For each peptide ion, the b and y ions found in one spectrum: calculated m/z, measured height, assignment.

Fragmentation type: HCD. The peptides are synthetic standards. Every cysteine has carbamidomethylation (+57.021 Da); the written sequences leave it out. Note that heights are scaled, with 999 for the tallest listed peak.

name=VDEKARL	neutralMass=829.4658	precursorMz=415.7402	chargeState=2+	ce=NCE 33
#m/z (Th)  Intensity  label
132.102  20  y1
215.103  220  b2
244.171  40  y4^2
288.203  70  y2
308.692  160  y5^2
350.193  20  b6^2
359.240  410  y3
366.206  490  y6^2
487.335  450  y4
616.378  629  y5
731.405  999  y6
$$$$

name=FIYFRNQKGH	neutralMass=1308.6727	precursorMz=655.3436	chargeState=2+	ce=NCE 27
#m/z (Th)  Intensity  label
156.077  999  y1
213.098  989  y2
261.160  310  b2
341.193  160  y3
424.223  90  b3
443.736  90  y7^2
469.252  20  y4
525.267  679  y8^2
549.298  30  b8^2
577.809  180  b9^2
581.809  190  y9^2
583.295  50  y5
727.393  70  b5
739.396  110  y6
841.436  50  b6
886.464  190  y7
969.494  130  b7
1049.528  559  y8
1097.589  689  b8
1154.611  549  b9
1162.612  20  y9
$$$$

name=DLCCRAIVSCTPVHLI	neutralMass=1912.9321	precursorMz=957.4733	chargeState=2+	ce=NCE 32
#m/z (Th)  Intensity  label
229.118  30  b2
245.186  60  y2
382.245  599  y3
389.149  20  b3
494.739  70  b8^2
538.255  70  b9^2
578.366  180  y5
618.270  20  b10^2
668.794  50  b11^2
679.414  30  y6
705.281  40  b5
717.320  20  b12^2
766.855  50  b13^2
776.318  30  b6
835.384  999  b14^2
839.444  20  y7
843.418  40  y14^2
889.402  150  b7
891.926  350  b15^2
899.960  120  y15^2
926.476  90  y8
988.470  220  b8
1025.545  30  y9
1075.502  60  b9
1235.533  50  b10
1336.581  220  b11
1532.702  210  b13
$$$$

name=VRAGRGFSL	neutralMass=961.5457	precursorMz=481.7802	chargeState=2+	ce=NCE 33
#m/z (Th)  Intensity  label
132.102  320  y1
219.134  569  y2
256.177  180  b2
270.672  290  b5^2
299.183  110  b6^2
327.214  30  b3
366.202  10  y3
372.717  130  b7^2
384.235  30  b4
416.233  440  b8^2
432.246  180  y8^2
540.336  20  b5
579.325  10  y5
636.346  170  y6
707.383  999  y7
831.458  10  b8
$$$$

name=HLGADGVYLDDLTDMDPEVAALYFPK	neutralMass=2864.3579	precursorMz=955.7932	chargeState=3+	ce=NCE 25
#m/z (Th)  Intensity  label
147.113  60  y1
244.166  320  y2
251.150  50  b2
379.209  10  b4
391.234  400  y3
407.198  50  b8^2
463.740  110  b9^2
494.236  70  b5
551.257  20  b6
554.297  190  y4
567.813  749  y10^2
578.767  140  b11^2
625.327  50  y11^2
635.309  150  b12^2
650.326  480  b7
667.381  120  y5
685.833  240  b13^2
738.419  190  y6
743.346  90  b14^2
798.884  40  y14^2
808.867  40  b15^2
809.456  300  y7
813.389  340  b8
866.380  40  b16^2
908.524  110  y8
914.907  20  b17^2
926.473  270  b9
979.428  40  b18^2
1028.962  60  b19^2
1037.567  60  y9
1041.500  130  b10
1064.481  70  b20^2
1099.999  50  b21^2
1134.619  999  y10
1156.527  460  b11
1238.073  30  b23^2
1249.646  420  y11
1269.611  230  b12
1370.659  80  b13
1380.687  130  y12
1485.686  110  b14
1495.714  160  y13
1596.761  120  y14
1616.726  50  b15
1731.753  210  b16
$$$$

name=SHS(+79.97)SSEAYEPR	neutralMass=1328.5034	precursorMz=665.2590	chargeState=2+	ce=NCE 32
#m/z (Th)  Intensity  label
175.119  70  y1
225.098  140  b2
272.172  999  y2
392.097  50  b3
401.214  80  y3
479.129  20  b4
564.278  130  y4
635.315  280  y5
695.203  20  b6
764.357  140  y6
766.240  20  b7
851.389  290  y7
938.421  539  y8
1058.346  20  b9
$$$$

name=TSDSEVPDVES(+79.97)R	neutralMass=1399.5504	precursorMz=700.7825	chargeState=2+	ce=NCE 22
#m/z (Th)  Intensity  label
189.087  40  b2
304.114  40  b3
342.117  20  y2
391.146  40  b4
471.160  20  y3
520.189  170  b5
570.228  30  y4
606.743  30  y10^2
619.257  390  b6
782.308  999  y6
881.376  200  y7
930.405  20  b9
1010.419  40  y8
1097.451  50  y9
1212.478  40  y10
$$$$

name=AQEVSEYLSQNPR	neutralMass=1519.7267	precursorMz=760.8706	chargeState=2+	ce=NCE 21
#m/z (Th)  Intensity  label
175.119  30  y1
200.103  629  b2
272.172  500  y2
329.146  659  b3
386.215  480  y3
428.214  500  b4
514.273  230  y4
515.246  130  b5
547.267  20  y9^2
596.801  20  y10^2
601.305  999  y5
644.289  150  b6
661.323  130  y11^2
714.389  480  y6
725.352  40  y12^2
807.352  190  b7
877.453  460  y7
920.436  260  b8
1006.495  230  y8
1007.468  140  b9
1093.527  809  y9
1135.527  80  b10
1192.596  250  y10
1249.570  110  b11
1321.638  280  y11
$$$$

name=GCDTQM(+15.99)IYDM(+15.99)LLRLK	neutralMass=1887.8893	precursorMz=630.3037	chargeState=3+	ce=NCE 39
#m/z (Th)  Intensity  label
147.113  500  y1
218.059  999  b2
260.197  216  y2
333.086  250  b3
395.254  117  y6^2
416.298  766  y3
434.134  150  b4
452.768  117  y7^2
529.382  882  y4
534.299  183  y8^2
562.193  100  b5
590.842  100  y9^2
642.466  566  y5
709.228  50  b6
789.502  450  y6
904.528  516  y7
1067.592  666  y8
1180.676  200  y9
$$$$